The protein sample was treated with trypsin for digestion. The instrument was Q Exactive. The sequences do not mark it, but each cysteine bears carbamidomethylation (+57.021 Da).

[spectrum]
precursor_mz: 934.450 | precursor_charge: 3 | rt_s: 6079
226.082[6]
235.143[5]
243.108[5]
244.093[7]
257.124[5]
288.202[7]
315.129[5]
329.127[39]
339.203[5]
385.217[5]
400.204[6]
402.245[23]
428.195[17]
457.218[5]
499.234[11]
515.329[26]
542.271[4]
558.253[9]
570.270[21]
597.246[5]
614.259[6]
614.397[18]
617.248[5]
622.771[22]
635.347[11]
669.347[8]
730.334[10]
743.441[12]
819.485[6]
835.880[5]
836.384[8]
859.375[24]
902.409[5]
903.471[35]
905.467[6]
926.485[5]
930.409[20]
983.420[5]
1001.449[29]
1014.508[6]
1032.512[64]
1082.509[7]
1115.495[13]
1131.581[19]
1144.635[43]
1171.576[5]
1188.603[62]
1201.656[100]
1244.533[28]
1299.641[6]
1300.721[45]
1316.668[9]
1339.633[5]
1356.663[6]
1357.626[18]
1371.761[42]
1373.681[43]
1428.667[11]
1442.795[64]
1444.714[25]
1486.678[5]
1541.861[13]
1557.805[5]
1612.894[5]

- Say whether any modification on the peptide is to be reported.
  None.

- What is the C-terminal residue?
  That is arginine (R).

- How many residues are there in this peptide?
  25 amino acid residues.

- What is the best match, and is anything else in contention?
  YVGHCLEAANELAGQGVECEVINLR
Certainty: very high, 99%
Also possible: -

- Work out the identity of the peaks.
  - 226.082: internal-NE-H2O
- 235.143: a2
- 243.108: internal-GQG
- 244.093: internal-NE
- 257.124: internal-AAN
- 288.202: y2
- 315.129: internal-ANE
- 385.217: y3-NH3
- 402.245: y3
- 457.218: b4
- 515.329: y4
- 558.253: b10²⁺
- 614.259: b11-NH3²⁺
- 614.397: y5
- 617.248: b5
- 622.771: b11²⁺
- 730.334: b6
- 743.441: y6
- 835.880: b16²⁺
- 836.384: b16²⁺ iso1
- 859.375: b7
- 903.471: y7
- 930.409: b8
- 1001.449: b9
- 1014.508: y8-H2O
- 1032.512: y8
- 1115.495: b10
- 1131.581: y9
- 1171.576: y10-NH3
- 1188.603: y10
- 1244.533: b11
- 1299.641: y11-NH3
- 1316.668: y11
- 1356.663: y12-NH3
- 1357.626: b12
- 1373.681: y12
- 1428.667: b13
- 1444.714: y13
- 1557.805: y14

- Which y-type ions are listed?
  y2, y3, y4, y5, y6, y7, y8, y9, y10, y11, y12, y13 and y14.

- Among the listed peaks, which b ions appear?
  b4, b5, b6, b7, b8, b9, b10, b11, b12, b13 and b16.

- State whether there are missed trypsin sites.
  Zero missed sites.